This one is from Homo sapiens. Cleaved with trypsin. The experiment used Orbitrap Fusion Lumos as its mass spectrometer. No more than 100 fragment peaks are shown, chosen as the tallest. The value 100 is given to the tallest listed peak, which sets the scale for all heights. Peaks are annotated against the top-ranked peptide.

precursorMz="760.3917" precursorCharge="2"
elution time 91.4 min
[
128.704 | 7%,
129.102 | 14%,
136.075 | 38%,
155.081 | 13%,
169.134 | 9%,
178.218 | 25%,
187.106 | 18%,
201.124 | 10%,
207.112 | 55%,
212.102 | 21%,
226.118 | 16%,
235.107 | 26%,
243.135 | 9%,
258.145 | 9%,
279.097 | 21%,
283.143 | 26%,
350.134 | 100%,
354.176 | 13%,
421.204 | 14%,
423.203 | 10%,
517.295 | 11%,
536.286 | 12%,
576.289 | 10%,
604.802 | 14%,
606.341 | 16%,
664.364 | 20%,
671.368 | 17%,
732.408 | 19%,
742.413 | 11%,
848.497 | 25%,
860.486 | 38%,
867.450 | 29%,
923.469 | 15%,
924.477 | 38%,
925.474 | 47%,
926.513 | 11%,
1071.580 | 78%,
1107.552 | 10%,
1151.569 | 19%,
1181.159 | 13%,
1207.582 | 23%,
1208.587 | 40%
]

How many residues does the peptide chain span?
Residue count: 13.

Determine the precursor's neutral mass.
That works out to 1518.769 Da: (m/z − 1.00728) × 2.

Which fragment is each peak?
ion	m/z
y1-H2O	129.102
immonium Y	136.075
a2	207.112
int PN	212.102
b2	235.107
int LE	243.135
y2-NH3	258.145
int YD	279.097
b3	350.134
y4	517.295
y5	664.364
y7	860.486
y9	1071.580

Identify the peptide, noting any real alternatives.
- AYDVPNPVFLEQK: almost certain, 99%